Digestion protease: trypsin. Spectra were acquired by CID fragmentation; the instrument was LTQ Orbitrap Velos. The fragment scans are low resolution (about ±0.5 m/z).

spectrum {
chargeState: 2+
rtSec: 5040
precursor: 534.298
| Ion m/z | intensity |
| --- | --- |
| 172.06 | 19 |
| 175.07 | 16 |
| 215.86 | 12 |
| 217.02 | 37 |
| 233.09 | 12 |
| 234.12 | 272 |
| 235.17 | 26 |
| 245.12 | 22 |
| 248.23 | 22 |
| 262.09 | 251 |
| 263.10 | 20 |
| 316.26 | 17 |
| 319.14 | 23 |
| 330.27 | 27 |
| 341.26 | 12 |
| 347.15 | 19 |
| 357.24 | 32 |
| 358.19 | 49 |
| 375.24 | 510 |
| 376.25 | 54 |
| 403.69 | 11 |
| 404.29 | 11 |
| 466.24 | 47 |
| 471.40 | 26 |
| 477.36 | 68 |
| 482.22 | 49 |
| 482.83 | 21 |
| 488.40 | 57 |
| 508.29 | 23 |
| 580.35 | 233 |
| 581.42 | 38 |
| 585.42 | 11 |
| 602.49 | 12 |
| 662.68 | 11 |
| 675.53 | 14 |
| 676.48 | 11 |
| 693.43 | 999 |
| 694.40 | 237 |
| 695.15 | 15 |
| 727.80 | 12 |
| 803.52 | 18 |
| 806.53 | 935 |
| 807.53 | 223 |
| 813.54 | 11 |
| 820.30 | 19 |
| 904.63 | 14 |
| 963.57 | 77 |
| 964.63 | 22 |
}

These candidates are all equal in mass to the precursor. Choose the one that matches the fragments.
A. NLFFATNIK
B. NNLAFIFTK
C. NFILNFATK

The answer is C. Matched b and y ion counts: 5 for A, 4 for B and 15 for C.

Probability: 0.99
Marked peaks: {"248.23": "y2", "319.14": "y3", "466.24": "y4", "580.35": "y5", "693.43": "y6", "806.53": "y7", "477.36": "y8++", "262.09": "b2", "375.24": "b3", "488.40": "b4", "245.12": "b2-NH3", "357.24": "b3-H2O", "358.19": "b3-NH3", "471.40": "b4-NH3", "234.12": "a2", "376.25": "b3 M+1", "581.42": "y5 M+1", "694.40": "y6 M+1", "807.53": "y7 M+1"}